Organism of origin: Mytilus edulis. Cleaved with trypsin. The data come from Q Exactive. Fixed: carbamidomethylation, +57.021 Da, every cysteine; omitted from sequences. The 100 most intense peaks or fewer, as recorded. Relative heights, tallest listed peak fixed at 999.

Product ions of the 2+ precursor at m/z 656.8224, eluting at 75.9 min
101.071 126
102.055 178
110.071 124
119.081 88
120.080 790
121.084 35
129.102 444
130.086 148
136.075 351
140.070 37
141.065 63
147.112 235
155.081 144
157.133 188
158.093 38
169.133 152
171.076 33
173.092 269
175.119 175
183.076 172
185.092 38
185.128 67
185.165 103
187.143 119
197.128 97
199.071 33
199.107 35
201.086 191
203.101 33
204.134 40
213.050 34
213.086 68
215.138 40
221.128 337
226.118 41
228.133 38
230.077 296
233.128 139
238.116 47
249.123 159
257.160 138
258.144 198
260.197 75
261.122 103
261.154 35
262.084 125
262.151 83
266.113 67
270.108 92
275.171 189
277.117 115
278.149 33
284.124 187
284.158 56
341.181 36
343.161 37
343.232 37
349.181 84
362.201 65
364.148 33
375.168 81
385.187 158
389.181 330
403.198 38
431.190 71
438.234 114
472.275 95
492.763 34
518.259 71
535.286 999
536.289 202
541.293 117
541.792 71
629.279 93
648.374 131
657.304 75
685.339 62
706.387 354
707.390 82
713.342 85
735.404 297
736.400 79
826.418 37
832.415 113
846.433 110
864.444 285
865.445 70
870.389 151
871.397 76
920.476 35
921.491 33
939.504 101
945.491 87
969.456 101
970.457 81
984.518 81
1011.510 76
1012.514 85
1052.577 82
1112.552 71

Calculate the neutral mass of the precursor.
Subtract 1.00728 from the m/z and multiply the result by 2: 1311.630 Da.

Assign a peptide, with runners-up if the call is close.
EATFESLPYQK
Confidence: 99%

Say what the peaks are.
101.07 immonium Q; 102.06 a1+; 120.08 immonium F; 121.08 immonium F 13C; 129.10 y1-H2O+; 130.09 y1-NH3+; 136.08 immonium Y; 147.11 y1+; 173.09 a2+; 183.08 b2-H2O+; 201.09 b2+; 221.13 internal TF-CO; 233.13 internal PY-CO; 249.12 internal TF; 257.16 y2-H2O+; 258.14 y2-NH3+; 261.12 internal PY; 275.17 y2+; 277.12 internal FE; 284.12 b3-H2O+; 364.15 internal FES; 389.18 internal PYQ; 431.19 b4-H2O+; 438.23 y3+; 518.26 y4-NH3+; 535.29 y4+; 536.29 y4+ 13C; 648.37 y5+; 735.40 y6+; 736.40 y6+ 13C; 846.43 y7-H2O+; 864.44 y7+; 865.45 y7+ 13C; 1011.51 y8+; 1012.51 y8+ 13C; 1112.55 y9+

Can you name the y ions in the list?
y1, y2, y3, y4, y5, y6, y7, y8 and y9.

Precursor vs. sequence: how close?
theoretical_mz=656.8246; error=-3.4 ppm.

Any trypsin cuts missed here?
None were missed.